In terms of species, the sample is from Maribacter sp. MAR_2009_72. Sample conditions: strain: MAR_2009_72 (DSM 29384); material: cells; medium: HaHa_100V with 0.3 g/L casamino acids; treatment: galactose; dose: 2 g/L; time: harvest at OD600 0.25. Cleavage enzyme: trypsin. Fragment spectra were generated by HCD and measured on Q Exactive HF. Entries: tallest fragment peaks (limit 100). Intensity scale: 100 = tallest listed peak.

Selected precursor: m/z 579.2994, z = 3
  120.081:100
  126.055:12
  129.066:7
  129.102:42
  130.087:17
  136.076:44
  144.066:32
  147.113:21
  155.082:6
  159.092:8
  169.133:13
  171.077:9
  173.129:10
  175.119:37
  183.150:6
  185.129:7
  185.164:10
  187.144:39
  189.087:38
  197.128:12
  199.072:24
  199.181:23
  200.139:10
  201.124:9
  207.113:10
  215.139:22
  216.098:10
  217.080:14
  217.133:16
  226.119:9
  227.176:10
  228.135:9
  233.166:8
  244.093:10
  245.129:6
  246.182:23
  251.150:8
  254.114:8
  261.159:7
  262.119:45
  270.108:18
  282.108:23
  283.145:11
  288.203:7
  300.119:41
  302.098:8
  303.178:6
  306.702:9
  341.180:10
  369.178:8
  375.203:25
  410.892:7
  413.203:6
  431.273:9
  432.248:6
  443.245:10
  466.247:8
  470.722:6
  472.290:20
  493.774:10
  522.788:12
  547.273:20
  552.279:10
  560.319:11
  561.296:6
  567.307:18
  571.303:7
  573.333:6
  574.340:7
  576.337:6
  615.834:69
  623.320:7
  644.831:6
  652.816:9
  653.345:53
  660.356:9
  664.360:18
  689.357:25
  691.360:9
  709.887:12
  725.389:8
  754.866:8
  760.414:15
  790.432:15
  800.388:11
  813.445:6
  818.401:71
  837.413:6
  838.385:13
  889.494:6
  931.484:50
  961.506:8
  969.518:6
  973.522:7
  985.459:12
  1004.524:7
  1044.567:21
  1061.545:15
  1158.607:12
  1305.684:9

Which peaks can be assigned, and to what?
ion	m/z
y1	175.12
y2	303.18
y3	431.27
y4	560.32
y5	689.36
y6	818.40
y7	931.48
y7 2+	466.25
y8	1044.57
y8 2+	522.79
y9	1158.61
y10	1305.68
y10 2+	653.35
y11 2+	709.89
y12 2+	760.41
b2	217.08
y6-H2O	800.39
y9-NH3 2+	571.30
y10-NH3 2+	644.83
b2-H2O	199.07
b3-H2O	300.12
b4-H2O	413.20
a2	189.09
internal IFN	375.20
F immonium	120.08

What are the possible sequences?
DTTIFNLIEEEKQR (0.99)

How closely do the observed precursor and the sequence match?
A theoretical m/z of 579.3002 puts the error at -1.4 ppm.

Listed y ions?
y1, y2, y3, y4, y5, y6, y7, y8, y9, y10, y11 and y12.